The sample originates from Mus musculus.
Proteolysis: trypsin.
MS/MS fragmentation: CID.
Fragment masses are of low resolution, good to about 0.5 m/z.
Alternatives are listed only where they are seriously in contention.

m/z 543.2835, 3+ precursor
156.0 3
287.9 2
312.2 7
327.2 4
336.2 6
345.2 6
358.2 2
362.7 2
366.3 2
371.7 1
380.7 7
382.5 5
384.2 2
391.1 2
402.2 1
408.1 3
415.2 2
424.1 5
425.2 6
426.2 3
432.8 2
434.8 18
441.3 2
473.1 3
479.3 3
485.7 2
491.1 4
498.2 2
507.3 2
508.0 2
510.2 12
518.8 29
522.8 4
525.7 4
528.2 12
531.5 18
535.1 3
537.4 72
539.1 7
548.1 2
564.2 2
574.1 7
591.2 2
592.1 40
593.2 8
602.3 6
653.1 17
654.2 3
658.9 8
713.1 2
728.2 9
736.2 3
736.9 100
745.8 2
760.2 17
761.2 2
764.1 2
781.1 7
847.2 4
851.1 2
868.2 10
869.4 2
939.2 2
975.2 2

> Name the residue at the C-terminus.
Histidine [H].

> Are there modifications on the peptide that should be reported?
Yes (a TMT 6/10/11-plex tag on the N-terminus).

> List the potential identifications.
(tmt)-SSSTPASQNNLRH (confidence 0.99)

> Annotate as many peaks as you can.
736.9,b12 2+
537.4,parent-H2O 3+
592.1,b4
518.8,y9 2+
434.8,y7 2+
653.1,y5
760.2,b6
510.2,y9-NH3 2+ or y9-H2O 2+
868.2,y7
728.2,b12-NH3 2+ or b12-H2O 2+
658.9,b11 2+
312.2,y2
380.7,b6 2+
781.1,y6
574.1,b4-H2O
539.1,y4
425.2,y3
602.3,b10 2+
424.1,b7 2+
491.1,b3
847.2,b7
156.0,y1
654.2,y5 iso1
408.1,y3-NH3
473.1,b3-H2O
391.1,y6 2+
939.2,y8
761.2,b6 iso1

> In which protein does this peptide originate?
ADP-ribosylation factor-like protein 2-binding protein (Arl2bp, Q9D385), residues 151 to 163.

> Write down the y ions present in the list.
y1, y2, y3, y4, y5, y6, y7, y8 and y9.

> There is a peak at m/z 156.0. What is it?
That's y1 at m/z 156.0, in other words the last residue (H), charge 1+.

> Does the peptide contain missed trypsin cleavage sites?
missed=1; after R12.